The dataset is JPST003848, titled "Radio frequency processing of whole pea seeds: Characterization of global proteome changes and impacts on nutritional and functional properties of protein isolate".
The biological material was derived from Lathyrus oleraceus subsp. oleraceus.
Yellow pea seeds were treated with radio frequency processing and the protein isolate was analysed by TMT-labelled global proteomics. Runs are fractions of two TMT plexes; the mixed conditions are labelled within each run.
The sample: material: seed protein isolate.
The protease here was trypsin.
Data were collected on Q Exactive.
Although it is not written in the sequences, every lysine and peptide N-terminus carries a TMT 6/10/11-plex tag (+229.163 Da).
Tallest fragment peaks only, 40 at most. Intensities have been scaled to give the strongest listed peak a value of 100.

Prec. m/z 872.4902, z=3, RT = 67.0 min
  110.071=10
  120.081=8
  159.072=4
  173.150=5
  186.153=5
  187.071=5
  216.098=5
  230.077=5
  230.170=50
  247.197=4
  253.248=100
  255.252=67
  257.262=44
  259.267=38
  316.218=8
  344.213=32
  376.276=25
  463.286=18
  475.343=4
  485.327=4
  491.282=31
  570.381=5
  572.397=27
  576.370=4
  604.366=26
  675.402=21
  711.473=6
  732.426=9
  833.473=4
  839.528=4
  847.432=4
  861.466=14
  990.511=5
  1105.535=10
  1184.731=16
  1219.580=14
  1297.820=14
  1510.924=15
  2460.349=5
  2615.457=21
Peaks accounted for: no assignments
Assignment: no reliable match